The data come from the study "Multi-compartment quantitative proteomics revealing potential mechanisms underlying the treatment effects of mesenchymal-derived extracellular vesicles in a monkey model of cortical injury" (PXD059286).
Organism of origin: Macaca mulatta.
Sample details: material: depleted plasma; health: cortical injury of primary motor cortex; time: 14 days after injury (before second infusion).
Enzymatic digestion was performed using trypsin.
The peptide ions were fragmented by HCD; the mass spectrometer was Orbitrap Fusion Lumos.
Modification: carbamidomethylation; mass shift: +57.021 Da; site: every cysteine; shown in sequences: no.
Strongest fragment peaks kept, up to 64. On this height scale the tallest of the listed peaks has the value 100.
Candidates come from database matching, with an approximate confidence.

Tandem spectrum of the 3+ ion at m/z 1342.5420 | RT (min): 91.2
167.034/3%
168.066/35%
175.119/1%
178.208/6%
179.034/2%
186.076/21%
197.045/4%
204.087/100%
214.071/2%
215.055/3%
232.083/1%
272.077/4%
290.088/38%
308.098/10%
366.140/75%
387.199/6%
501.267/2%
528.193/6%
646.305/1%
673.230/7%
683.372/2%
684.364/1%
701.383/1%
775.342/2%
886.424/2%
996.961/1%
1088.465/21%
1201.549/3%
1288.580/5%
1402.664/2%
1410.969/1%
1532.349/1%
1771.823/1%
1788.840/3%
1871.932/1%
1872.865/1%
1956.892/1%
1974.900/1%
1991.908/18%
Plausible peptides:
#1 SSVN(+2236.76)LSLPSEECVPDR: 90%
Molecular formula: C157H257N27O92S
Precursor error: +1.5 ppm
Explained intensity: 89%
Bonds covered: 7 of 15
Observed mass: 4024.604 Da
Ion assignments: 204.087 -> ox HexNAc, 366.140 -> ox HexHexNAc, 290.088 -> ox NeuGc-H2O, 168.066 -> ox HexNAc-2H2O, 1088.465 -> y9, 186.076 -> ox HexNAc-H2O, 1991.908 -> Y1, 308.098 -> ox NeuGc, 528.193 -> ox Hex2HexNAc, 387.199 -> y3, 1288.580 -> y11, 1788.840 -> Y0, 1201.549 -> y10, 501.267 -> b5, 683.372 -> b7-18, 775.342 -> y6, 1402.664 -> b13, 175.119 -> y1, 646.305 -> y5, 684.364 -> b7-17, 701.383 -> b7